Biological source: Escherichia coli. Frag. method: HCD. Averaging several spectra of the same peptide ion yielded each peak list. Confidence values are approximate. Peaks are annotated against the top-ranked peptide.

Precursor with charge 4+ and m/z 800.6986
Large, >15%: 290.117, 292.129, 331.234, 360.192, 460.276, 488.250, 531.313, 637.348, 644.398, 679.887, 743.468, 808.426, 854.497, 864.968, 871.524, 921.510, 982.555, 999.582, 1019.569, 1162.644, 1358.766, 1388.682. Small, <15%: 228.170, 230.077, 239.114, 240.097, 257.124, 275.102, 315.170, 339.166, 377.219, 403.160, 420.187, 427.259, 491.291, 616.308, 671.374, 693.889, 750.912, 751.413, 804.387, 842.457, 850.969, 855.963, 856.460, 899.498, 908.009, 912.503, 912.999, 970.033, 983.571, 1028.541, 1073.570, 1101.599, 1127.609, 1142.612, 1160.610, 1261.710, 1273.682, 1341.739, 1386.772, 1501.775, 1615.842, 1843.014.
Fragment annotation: 228.170 is b2, 230.077 is int(ND), 257.124 is int(QQ), 292.129 is int(YQ), 315.170 is int(KGE), 331.234 is y3, 360.192 is int(PVY), 420.187 is int(YQQ), 427.259 is y8-H2O(2+), 460.276 is y4, 488.250 is int(PVYQ), 491.291 is y9-H2O(2+), 531.313 is y5, 616.308 is int(PVYQQ), 637.348 is b11(2+), 644.398 is y6, 679.887 is y12(2+), 693.889 is b12(2+), 743.468 is y7, 750.912 is b13(2+), 751.413 is b13(2+) isotope, 804.387 is b7, 808.426 is b14(2+), 854.497 is y8-NH3, 855.963 is b15-H2O(2+), 856.460 is b15-NH3(2+), 864.968 is b15(2+), 871.524 is y8, 912.503 is b16-H2O(2+), 912.999 is b16-NH3(2+), 921.510 is b16(2+), 970.033 is b17(2+), 982.555 is y9-NH3, 983.571 is y9-NH3 isotope, 999.582 is y9, 1019.569 is b18(2+), 1073.570 is b9, 1160.610 is b10, 1162.644 is y10, 1261.710 is y11, 1273.682 is b11, 1341.739 is y12-NH3, 1358.766 is y12, 1386.772 is b12, 1615.842 is b14
Peptide: VKGEQFDRLSLLNDILPVYQQVLAELAK (prob. 99%)
Modifications: none
Chemical formula: C146H239N37O43
Theoretical neutral mass: 3198.7652 Da
Bond coverage: 19 of 27
Source protein: 5-methyltetrahydropteroyltriglutamate--homocysteine methyltransferase (metE, P25665)
Location: 173-200